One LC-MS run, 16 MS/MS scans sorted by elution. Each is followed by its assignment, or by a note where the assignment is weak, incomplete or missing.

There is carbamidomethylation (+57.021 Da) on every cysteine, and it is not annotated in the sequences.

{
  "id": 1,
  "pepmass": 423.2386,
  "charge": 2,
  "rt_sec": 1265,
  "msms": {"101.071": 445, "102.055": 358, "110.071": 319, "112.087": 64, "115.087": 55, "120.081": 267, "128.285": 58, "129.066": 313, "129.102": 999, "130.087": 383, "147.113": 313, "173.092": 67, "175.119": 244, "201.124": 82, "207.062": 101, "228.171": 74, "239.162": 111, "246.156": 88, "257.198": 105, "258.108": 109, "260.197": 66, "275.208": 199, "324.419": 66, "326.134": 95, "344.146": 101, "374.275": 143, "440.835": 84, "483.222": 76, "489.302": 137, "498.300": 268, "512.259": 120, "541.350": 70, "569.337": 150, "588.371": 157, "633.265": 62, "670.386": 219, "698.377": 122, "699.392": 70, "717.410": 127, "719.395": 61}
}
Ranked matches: {"GAEVDVKK": 0.95}
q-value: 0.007
Fragment annotation: 101.071 is a2+; 102.055 is imm(E); 129.066 is b2+; 129.102 is y1-H2O+; 130.087 is y1-NH3+; 147.113 is y1+; 257.198 is y2-H2O+; 258.108 is b3+; 275.208 is y2+; 326.134 is internal-EVD-H2O; 344.146 is internal-EVD; 374.275 is y3+; 489.302 is y4+; 588.371 is y5+; 717.410 is y6+

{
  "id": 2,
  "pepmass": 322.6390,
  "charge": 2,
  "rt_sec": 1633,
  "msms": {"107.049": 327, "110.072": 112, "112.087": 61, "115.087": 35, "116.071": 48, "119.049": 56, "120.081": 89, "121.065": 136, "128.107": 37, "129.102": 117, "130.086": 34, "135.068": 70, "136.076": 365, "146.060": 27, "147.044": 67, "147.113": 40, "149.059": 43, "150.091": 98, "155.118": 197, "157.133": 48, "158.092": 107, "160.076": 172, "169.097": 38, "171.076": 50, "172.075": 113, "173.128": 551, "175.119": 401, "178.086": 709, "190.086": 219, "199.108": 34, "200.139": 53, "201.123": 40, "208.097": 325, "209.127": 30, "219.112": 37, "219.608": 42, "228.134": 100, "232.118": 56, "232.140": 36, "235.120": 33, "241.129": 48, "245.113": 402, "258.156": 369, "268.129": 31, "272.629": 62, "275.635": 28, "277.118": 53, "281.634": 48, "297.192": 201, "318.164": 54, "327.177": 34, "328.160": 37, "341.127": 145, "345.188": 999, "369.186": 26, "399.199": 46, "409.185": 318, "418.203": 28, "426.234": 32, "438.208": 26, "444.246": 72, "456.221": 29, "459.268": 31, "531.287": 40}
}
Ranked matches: unknown

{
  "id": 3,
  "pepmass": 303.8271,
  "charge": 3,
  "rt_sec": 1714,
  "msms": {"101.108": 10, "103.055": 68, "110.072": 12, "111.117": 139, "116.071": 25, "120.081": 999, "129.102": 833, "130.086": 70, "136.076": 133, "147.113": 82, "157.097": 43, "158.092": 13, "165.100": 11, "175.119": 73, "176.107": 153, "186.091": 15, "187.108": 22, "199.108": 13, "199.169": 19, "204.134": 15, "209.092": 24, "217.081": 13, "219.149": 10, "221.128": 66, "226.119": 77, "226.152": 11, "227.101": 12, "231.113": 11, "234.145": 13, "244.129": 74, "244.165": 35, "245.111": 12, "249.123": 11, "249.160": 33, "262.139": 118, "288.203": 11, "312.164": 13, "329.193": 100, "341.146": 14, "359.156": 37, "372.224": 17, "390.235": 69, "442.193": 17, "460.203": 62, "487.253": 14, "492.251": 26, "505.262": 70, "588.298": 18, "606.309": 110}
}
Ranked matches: {"KDDSIGFK": 0.25, "other": 0.75}
Fragment annotation: 101.108 is a1+; 120.081 is imm(F); 129.102 is y1-H2O+; 130.086 is y1-NH3+; 147.113 is y1+; 176.107 is y3++; 226.119 is b2-H2O+; 227.101 is b2-NH3+; 244.129 is b2+; 341.146 is b3-H2O+; 359.156 is b3+

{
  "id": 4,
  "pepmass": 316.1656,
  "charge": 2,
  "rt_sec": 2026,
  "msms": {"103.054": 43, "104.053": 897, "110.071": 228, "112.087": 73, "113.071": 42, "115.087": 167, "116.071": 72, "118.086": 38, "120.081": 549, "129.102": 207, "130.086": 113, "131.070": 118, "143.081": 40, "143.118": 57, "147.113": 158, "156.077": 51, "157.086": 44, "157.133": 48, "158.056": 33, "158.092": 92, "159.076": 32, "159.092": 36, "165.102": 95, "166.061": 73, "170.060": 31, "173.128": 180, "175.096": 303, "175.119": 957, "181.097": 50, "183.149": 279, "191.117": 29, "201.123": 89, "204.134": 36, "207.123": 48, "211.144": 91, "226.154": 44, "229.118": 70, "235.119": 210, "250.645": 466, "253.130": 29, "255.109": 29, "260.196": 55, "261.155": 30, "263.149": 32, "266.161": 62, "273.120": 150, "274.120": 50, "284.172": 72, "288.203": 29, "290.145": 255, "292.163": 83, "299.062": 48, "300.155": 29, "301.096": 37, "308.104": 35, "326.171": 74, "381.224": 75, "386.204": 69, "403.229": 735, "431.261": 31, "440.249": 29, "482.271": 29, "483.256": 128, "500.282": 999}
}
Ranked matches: {"MPAAGGK": 0.80, "other": 0.20}
Fragment annotation: 104.053 is imm(M); 129.102 is y1-H2O+; 130.086 is y1-NH3+; 147.113 is y1+; 204.134 is y2+; 250.645 is y6++; 261.155 is y3+; 386.204 is y5-NH3+; 403.229 is y5+; 483.256 is y6-NH3+; 500.282 is y6+

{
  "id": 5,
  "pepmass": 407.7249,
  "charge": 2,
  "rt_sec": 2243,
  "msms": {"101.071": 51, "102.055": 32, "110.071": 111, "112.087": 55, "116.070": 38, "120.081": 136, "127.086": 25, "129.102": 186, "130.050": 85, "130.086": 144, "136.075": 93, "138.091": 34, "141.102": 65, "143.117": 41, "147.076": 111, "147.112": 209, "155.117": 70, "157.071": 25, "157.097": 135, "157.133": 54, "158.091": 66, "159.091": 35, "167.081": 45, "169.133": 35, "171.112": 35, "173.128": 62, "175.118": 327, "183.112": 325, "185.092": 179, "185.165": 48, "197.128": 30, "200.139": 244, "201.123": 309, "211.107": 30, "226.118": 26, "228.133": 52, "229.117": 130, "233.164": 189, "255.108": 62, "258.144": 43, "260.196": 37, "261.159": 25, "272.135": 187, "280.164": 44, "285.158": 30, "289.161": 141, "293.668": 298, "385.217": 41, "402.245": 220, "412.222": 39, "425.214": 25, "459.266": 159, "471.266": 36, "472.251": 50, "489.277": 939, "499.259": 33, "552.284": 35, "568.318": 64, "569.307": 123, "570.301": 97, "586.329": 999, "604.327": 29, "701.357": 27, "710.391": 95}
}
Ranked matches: {"IDPSINR": 0.95}
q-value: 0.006
Fragment annotation: 112.087 is imm(R-NH3); 157.097 is internal-PS-CO; 158.091 is y1-NH3+; 167.081 is internal-PS-H2O; 175.118 is y1+; 185.092 is internal-PS; 200.139 is internal-IN-CO; 201.123 is a2+; 211.107 is b2-H2O+; 228.133 is internal-IN; 229.117 is b2+; 272.135 is y2-NH3+; 285.158 is y5-NH3++; 289.161 is y2+; 293.668 is y5++; 385.217 is y3-NH3+; 402.245 is y3+; 471.266 is y4-H2O+; 472.251 is y4-NH3+; 489.277 is y4+; 568.318 is y5-H2O+; 569.307 is y5-NH3+; 586.329 is y5+; 701.357 is y6+

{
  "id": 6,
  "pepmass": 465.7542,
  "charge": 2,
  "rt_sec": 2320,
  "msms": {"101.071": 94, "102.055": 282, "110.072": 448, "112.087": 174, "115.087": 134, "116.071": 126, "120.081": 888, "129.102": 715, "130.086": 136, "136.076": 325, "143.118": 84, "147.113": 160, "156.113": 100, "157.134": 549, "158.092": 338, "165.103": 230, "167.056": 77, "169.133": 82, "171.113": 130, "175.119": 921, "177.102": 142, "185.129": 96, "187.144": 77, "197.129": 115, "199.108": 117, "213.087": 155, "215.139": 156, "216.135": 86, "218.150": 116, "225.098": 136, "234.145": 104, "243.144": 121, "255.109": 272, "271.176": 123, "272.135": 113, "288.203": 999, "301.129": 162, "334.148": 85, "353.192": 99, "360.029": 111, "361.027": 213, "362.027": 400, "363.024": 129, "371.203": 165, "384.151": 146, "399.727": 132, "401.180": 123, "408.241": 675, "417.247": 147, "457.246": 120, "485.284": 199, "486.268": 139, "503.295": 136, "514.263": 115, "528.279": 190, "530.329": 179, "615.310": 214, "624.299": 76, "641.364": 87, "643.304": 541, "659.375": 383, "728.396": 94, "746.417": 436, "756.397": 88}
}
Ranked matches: {"DREIELR": 0.90}
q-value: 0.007
Fragment annotation: 102.055 is imm(E); 112.087 is imm(R-NH3); 158.092 is y1-NH3+; 175.119 is y1+; 255.109 is b2-NH3+; 271.176 is y2-NH3+; 272.135 is b2+; 288.203 is y2+; 384.151 is b3-NH3+; 399.727 is y6-NH3++; 401.180 is b3+; 408.241 is y6++; 417.247 is y3+; 457.246 is p-NH3++; 486.268 is a4+; 514.263 is b4+; 528.279 is internal-REIE; 530.329 is y4+; 615.310 is a5+; 641.364 is y5-H2O+; 643.304 is b5+; 659.375 is y5+; 728.396 is a6+; 756.397 is b6+

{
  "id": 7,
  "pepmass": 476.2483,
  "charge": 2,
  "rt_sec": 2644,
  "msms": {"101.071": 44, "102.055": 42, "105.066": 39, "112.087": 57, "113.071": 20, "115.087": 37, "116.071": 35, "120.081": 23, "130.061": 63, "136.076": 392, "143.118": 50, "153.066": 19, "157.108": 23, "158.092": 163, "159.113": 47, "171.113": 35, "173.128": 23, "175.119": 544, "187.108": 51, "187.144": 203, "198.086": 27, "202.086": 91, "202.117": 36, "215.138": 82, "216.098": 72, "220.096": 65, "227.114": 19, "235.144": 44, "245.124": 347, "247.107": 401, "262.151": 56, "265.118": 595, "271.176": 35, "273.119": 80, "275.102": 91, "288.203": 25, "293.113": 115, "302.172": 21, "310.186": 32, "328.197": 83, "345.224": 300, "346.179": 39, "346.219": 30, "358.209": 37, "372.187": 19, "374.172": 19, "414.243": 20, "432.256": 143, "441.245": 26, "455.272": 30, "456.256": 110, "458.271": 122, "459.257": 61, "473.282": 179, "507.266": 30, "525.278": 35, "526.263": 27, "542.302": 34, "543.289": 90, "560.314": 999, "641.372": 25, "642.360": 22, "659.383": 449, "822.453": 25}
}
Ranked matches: none found

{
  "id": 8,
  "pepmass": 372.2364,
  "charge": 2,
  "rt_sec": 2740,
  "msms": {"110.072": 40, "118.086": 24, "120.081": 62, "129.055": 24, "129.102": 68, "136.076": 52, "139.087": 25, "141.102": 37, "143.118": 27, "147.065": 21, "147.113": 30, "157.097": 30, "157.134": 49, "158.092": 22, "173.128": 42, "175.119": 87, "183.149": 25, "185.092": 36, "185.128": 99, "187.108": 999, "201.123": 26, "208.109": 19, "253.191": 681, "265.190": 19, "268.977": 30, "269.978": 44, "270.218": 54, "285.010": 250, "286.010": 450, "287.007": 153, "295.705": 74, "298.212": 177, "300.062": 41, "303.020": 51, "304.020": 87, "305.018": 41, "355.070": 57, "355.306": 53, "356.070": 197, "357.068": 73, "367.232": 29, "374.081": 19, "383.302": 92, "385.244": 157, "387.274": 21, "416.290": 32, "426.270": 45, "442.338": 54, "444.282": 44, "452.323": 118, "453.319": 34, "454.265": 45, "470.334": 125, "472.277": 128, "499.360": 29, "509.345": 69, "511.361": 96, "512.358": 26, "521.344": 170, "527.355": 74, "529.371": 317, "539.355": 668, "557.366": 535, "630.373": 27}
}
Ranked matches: no confident match

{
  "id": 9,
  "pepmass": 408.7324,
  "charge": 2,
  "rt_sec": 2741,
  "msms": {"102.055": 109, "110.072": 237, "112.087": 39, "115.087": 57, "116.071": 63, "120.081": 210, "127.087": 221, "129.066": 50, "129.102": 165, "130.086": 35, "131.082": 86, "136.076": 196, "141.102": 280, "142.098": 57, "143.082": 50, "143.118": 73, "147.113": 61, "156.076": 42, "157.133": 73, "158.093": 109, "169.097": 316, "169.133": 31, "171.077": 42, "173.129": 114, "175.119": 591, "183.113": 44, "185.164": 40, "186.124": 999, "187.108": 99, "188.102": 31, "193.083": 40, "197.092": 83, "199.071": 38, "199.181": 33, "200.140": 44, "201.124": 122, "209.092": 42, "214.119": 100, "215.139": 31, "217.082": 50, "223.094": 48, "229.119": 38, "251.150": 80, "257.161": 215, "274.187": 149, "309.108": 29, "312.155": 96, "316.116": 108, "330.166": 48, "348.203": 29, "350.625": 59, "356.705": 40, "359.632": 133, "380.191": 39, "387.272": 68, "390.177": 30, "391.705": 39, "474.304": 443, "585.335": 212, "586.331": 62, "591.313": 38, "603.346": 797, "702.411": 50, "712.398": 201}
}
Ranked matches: {"NVESIVR": 0.95}
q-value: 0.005
Fragment annotation: 102.055 is imm(E); 112.087 is imm(R-NH3); 158.093 is y1-NH3+; 173.129 is internal-SI-CO; 175.119 is y1+; 183.113 is internal-SI-H2O; 186.124 is a2+; 197.092 is b2-NH3+; 199.071 is internal-ES-H2O; 201.124 is internal-SI; 214.119 is b2+; 217.082 is internal-ES; 229.119 is internal-VE; 257.161 is y2-NH3+; 274.187 is y2+; 312.155 is internal-ESI-H2O; 330.166 is internal-ESI; 387.272 is y3+; 474.304 is y4+; 585.335 is y5-H2O+; 603.346 is y5+; 702.411 is y6+

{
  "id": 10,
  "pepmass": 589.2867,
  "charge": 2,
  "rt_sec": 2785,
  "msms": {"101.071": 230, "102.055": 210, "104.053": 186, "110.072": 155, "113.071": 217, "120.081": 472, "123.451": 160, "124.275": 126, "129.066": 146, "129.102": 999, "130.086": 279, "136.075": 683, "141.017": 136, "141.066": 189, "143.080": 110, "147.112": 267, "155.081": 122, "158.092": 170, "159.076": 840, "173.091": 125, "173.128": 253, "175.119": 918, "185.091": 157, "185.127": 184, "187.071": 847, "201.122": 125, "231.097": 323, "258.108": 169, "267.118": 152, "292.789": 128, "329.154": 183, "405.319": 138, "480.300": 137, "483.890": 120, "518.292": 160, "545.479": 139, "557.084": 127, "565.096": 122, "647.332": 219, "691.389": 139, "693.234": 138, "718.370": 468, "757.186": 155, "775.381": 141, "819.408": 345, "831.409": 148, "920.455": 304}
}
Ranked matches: {"DAATTAEITER": 0.95}
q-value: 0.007
Fragment annotation: 102.055 is imm(E); 158.092 is y1-NH3+; 159.076 is a2+; 175.119 is y1+; 187.071 is b2+; 258.108 is b3+; 518.292 is y4+; 647.332 is y5+; 718.370 is y6+; 819.408 is y7+; 920.455 is y8+

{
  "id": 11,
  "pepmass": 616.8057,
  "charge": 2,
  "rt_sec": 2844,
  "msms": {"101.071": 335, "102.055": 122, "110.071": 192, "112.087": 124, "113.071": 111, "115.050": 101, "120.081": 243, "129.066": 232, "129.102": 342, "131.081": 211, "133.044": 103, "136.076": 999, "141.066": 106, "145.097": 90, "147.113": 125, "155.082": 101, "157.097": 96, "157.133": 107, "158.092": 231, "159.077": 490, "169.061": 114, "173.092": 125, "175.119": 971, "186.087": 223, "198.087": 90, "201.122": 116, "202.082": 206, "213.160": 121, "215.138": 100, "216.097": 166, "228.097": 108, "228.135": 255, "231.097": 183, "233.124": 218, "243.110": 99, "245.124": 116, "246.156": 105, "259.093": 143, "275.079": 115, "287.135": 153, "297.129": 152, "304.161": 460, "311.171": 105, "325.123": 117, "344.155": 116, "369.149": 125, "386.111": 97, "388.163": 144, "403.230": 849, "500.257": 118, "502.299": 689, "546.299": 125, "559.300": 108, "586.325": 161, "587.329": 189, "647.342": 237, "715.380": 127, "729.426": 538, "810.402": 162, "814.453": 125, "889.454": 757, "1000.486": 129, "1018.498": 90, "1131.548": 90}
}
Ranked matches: unassigned

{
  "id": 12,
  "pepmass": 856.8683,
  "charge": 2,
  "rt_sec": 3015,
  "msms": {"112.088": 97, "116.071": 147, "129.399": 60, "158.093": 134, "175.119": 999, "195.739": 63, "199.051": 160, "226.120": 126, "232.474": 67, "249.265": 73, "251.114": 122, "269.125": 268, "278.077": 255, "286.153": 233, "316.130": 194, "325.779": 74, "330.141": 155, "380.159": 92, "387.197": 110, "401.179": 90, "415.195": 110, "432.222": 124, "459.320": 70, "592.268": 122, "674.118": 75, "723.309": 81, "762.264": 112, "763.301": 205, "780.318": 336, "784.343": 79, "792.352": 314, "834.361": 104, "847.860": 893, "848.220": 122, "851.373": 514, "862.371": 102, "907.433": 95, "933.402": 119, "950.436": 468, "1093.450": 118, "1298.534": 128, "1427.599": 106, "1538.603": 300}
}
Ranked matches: unidentified

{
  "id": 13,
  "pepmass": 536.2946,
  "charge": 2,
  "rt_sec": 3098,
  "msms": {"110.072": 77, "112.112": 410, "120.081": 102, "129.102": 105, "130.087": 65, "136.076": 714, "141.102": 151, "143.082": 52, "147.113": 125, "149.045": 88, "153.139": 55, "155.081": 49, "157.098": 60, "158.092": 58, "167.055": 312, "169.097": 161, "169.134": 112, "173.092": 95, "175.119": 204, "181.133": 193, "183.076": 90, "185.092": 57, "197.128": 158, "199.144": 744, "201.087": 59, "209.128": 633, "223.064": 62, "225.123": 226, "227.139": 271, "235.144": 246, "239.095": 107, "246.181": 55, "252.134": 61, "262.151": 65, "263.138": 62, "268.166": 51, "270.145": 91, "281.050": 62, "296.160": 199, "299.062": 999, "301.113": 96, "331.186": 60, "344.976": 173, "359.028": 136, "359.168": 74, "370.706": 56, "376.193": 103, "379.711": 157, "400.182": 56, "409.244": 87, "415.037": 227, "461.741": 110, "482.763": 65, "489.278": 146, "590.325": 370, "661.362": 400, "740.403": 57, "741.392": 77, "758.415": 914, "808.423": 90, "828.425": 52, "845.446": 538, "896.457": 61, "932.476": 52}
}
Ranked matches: unidentified

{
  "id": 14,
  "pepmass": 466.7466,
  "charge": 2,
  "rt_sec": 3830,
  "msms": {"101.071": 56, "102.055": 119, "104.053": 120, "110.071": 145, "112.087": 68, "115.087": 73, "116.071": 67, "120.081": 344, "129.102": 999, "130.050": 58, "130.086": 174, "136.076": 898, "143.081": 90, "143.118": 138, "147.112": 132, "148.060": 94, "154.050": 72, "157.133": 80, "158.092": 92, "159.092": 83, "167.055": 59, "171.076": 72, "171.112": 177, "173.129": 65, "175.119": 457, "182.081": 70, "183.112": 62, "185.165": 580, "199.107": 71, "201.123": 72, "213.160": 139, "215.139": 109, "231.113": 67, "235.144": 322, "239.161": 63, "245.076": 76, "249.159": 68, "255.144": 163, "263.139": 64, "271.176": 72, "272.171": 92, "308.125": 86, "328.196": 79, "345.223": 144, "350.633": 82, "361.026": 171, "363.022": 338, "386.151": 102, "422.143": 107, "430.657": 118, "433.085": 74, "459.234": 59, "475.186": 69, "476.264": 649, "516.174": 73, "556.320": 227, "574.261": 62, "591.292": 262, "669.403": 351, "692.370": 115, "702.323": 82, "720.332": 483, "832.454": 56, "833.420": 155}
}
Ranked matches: {"VLEDMGLR": 0.98}
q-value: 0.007
Fragment annotation: 102.055 is imm(E); 104.053 is imm(M); 112.087 is imm(R-NH3); 158.092 is y1-NH3+; 175.119 is y1+; 185.165 is a2+; 213.160 is b2+; 271.176 is y2-NH3+; 328.196 is y3-NH3+; 345.223 is y3+; 459.234 is y4-NH3+; 476.264 is y4+; 574.261 is y5-NH3+; 591.292 is y5+; 702.323 is y6-H2O+; 720.332 is y6+; 833.420 is y7+

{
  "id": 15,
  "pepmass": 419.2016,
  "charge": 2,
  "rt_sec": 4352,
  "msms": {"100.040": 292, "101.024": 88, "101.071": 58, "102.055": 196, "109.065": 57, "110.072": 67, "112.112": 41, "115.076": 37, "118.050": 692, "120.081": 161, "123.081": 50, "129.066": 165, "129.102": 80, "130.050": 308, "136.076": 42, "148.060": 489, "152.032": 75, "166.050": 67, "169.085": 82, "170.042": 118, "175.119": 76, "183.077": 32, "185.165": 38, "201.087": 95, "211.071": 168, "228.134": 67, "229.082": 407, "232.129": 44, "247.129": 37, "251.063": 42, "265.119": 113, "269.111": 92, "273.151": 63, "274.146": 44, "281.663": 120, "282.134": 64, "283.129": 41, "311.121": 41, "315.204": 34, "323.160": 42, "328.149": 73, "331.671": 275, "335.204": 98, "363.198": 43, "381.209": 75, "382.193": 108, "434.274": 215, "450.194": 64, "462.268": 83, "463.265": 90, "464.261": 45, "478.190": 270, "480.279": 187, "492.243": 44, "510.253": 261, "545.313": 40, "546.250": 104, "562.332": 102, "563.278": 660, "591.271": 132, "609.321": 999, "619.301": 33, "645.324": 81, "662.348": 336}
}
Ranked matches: unassigned

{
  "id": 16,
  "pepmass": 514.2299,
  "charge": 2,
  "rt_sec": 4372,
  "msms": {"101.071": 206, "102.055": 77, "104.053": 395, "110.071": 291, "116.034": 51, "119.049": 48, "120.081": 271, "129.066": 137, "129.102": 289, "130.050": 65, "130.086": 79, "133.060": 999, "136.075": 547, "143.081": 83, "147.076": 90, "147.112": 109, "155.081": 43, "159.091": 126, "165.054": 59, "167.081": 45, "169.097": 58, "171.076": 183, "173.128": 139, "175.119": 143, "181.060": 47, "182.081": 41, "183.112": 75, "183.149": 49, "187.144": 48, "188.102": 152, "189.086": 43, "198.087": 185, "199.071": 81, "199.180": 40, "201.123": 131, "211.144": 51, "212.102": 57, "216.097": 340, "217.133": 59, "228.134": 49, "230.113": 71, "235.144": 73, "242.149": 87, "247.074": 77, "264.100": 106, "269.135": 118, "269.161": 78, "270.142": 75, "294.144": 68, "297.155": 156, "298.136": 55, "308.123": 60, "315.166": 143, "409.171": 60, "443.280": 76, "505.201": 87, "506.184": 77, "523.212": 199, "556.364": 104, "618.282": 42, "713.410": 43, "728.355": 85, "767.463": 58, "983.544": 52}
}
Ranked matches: not identified

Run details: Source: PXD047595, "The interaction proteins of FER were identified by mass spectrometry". Species sampled: Arabidopsis thaliana. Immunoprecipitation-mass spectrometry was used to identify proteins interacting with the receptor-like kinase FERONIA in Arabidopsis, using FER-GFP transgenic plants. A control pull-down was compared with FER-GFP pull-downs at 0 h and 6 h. Enzyme: trypsin. Instrument and fragmentation method: Q Exactive Plus, HCD.